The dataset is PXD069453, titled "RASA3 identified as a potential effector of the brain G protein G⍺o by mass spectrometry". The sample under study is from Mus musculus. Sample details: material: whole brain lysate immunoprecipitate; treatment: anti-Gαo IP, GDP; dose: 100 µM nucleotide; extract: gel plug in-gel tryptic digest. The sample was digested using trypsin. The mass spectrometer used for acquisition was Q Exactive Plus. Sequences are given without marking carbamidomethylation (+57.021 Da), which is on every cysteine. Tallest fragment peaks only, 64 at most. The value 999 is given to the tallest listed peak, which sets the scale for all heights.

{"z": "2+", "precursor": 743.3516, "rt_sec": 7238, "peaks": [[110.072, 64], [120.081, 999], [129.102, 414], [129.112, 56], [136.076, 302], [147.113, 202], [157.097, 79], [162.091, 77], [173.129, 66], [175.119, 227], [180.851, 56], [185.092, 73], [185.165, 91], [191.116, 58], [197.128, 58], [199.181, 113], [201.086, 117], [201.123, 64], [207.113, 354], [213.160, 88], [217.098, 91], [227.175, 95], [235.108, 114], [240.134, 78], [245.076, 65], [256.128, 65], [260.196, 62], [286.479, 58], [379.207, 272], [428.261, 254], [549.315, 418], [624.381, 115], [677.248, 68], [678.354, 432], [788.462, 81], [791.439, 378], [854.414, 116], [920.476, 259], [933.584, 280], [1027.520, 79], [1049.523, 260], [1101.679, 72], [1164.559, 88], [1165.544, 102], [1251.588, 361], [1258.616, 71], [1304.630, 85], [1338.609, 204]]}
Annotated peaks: 175.119 -> y1, 379.207 -> y3, 549.315 -> y5, 678.354 -> y6, 791.439 -> y7, 920.476 -> y8, 1049.523 -> y9, 1164.559 -> y10, 1251.588 -> y11, 1338.609 -> y12, 235.108 -> b2, 217.098 -> b2-H2O, 677.248 -> b6-H2O, 207.113 -> a2, 245.076 -> internal-DE, 120.081 -> imm F, 129.112 -> imm R
Rank 1: FSSDEELEGLGFR - probable, 90%
Theoretical neutral mass: 1484.6783 Da
Share of listed intensity explained: 57%
Backbone bonds with an ion: 10 of 12
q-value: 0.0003
Protein match: Neuropilin and tolloid-like protein 2 (Neto2, Q8BNJ6)
Location: 141-153
Species: Mus musculus
Precursor neutral mass: 1484.689 Da
Residues the ladder does not order: G9-L10, G11-F12